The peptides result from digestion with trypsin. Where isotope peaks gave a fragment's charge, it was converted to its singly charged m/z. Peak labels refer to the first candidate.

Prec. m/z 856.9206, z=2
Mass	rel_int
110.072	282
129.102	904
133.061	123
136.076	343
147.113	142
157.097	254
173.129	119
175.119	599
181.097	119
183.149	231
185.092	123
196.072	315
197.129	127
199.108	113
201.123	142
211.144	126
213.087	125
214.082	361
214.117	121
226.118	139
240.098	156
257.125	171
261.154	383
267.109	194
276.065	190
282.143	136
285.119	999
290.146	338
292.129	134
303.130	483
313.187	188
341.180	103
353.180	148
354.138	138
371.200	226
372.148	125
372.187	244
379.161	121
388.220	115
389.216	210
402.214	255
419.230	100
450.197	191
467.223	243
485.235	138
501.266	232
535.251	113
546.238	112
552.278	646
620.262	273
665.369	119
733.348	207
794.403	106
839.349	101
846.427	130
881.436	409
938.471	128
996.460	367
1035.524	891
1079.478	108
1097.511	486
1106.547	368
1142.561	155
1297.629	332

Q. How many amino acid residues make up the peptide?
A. Residues: 16.

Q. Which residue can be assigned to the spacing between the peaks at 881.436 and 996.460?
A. The residue matching the gap of 115.024 is asparagine (N) with deamidation, residue mass 115.027.

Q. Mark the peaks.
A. 147.113 (y1); 261.154 (y2); 389.216 (y3); 552.278 (y4); 794.403 (y6); 881.436 (y7); 996.460 (y8); 1097.511 (y9); 1297.629 (y11); 303.130 (b4); 129.102 (y1-18); 372.187 (y3-17); 535.251 (y4-17); 214.082 (b3-18); 285.119 (b4-18); 485.235 (b6-18); 136.076 (Y immonium)

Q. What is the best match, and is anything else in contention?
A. GSSAISITN[Deamidated]SEIYQNK
Reliability: high